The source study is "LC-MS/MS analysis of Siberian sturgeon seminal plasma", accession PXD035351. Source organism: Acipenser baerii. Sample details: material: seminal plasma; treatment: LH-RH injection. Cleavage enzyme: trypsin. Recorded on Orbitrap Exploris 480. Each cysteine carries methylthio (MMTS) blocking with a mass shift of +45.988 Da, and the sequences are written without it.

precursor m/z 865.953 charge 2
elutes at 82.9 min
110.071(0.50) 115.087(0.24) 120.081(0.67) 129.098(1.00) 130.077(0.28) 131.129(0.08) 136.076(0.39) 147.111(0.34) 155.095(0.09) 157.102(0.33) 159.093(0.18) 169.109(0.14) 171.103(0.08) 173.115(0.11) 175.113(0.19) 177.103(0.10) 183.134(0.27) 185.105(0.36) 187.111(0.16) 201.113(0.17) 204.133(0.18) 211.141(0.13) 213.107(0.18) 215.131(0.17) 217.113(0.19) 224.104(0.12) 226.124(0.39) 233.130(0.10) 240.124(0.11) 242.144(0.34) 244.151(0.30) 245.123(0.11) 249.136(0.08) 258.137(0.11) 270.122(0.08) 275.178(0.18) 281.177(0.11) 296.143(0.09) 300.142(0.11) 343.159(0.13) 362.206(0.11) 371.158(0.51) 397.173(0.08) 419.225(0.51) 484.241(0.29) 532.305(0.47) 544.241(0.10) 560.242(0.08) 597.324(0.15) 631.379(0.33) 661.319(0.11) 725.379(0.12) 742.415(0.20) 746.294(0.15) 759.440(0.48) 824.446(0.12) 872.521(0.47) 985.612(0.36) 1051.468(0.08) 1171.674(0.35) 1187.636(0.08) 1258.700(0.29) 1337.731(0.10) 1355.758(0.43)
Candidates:
1. [-17.0265]-QYTPSGELIQVLGSAGK (confidence 0.99)
Mods: cyclisation to pyroglutamate on the N-terminus | Formula: C77H123N19O26 | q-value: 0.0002 | Precursor neutral mass: 1729.891 Da
Fragment matches: 147.111 = y(1); 204.133 = y(2); 362.206 = y(4); 419.225 = y(5); 532.305 = y(6); 631.379 = y(7); 759.440 = y(8); 872.521 = y(9); 985.612 = y(10); 1171.674 = y(12); 1258.700 = y(13); 1355.758 = y(14); 560.242 = b(5); 746.294 = b(7); 187.111 = y(2)-NH3; 742.415 = y(8)-NH3; 1337.731 = y(14)-H2O; 343.159 = TPSG internal; 371.158 = PSGE internal; 484.241 = PSGEL internal; 597.324 = PSGELI internal; 136.076 = immonium Y